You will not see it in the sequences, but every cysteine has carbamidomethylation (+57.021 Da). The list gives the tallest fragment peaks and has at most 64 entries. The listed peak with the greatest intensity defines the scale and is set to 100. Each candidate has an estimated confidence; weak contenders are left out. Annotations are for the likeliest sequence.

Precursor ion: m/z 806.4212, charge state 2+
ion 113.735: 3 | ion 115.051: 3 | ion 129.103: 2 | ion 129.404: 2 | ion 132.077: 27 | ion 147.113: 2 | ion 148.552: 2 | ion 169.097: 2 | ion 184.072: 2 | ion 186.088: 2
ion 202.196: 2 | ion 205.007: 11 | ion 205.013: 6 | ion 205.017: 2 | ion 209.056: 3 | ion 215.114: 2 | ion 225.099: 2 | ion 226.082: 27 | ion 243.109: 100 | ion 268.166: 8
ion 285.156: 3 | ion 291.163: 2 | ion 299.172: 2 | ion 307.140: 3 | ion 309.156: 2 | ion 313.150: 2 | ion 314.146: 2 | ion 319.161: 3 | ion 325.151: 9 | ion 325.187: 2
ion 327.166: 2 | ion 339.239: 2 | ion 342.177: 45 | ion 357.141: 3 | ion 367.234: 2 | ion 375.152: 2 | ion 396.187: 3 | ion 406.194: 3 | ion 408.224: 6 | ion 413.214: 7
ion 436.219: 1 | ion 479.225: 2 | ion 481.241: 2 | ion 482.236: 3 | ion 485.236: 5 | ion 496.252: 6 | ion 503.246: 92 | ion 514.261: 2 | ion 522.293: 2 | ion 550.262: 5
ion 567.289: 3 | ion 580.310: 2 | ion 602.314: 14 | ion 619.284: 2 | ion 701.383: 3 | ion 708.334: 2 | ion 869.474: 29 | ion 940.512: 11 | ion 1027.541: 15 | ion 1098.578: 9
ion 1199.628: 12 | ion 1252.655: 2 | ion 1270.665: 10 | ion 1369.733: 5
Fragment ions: 147.113 (y1 +K), 319.161 (y3 +GD), 406.194 (y4 +S), 503.246 (y5 +P), 602.314 (y6 +V), 701.383 (y7 +V), 869.474 (y9 +PA), 940.512 (y10 +A), 1027.541 (y11 +S), 1098.578 (y12 +A), 1199.628 (y13 +T), 1270.665 (y14 +A), 1369.733 (y15 +V), 243.109 (b2 +NQ), 342.177 (b3 +V), 413.214 (b4 +A), 514.261 (b5 +T), 129.103 (y1-H2O), 485.236 (y5-H2O), 1252.655 (y14-H2O), 225.099 (b2-H2O), 226.082 (b2-NH3), 325.151 (b3-NH3), 396.187 (b4-NH3), 496.252 (b5-H2O), 567.289 (b6-H2O), 215.114 (a2), 169.097 (internal-AP), 268.166 (internal-PAV), 299.172 (internal-QVA), 327.166 (internal-ASAP), 357.141 (internal-PSGD), 367.234 (internal-PAVV)
ID: NQVATASAPAVVPSGDK [75%]

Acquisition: Peptides were generated by digestion with trypsin. Acquisition instrument: Q Exactive.